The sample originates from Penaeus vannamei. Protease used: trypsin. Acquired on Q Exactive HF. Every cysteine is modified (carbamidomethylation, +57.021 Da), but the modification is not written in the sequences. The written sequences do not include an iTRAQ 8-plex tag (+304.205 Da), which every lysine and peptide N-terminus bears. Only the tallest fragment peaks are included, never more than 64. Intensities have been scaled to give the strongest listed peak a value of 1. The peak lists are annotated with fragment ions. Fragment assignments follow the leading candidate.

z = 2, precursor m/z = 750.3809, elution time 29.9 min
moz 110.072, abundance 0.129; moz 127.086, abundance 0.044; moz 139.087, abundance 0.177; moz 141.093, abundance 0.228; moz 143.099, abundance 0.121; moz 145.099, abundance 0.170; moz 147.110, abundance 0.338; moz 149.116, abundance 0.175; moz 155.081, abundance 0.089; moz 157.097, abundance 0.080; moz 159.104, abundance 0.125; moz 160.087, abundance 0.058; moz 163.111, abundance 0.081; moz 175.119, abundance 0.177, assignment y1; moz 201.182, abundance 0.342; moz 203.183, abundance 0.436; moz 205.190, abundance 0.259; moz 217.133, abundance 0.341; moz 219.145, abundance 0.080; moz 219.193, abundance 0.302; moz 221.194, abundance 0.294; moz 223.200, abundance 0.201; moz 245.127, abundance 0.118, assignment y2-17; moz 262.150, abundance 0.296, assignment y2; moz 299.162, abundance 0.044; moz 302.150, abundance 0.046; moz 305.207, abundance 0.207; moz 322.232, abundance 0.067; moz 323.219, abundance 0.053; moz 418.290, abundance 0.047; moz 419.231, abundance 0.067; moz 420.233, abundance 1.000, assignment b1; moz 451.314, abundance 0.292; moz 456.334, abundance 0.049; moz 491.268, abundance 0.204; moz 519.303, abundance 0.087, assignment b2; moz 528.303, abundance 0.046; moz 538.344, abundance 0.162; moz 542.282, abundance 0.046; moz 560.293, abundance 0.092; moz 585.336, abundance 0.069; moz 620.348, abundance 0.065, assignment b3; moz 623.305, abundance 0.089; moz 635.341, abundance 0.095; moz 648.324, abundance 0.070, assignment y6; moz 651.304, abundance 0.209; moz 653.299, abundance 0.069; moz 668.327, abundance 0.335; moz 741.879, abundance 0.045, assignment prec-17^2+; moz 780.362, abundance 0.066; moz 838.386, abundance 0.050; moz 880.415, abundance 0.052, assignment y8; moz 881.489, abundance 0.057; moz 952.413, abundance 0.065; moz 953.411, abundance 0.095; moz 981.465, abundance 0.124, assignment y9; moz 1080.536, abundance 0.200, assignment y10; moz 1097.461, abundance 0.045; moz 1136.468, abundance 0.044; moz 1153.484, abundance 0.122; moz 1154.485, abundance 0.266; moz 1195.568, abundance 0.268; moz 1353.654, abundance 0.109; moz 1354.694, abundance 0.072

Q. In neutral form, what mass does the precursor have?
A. The neutral mass is 1498.747 Da, from (m/z − 1.00728) × 2.

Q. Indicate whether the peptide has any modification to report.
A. No reportable modification.

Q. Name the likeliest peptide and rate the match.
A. DVTMTSGIESR
Certainty: 99%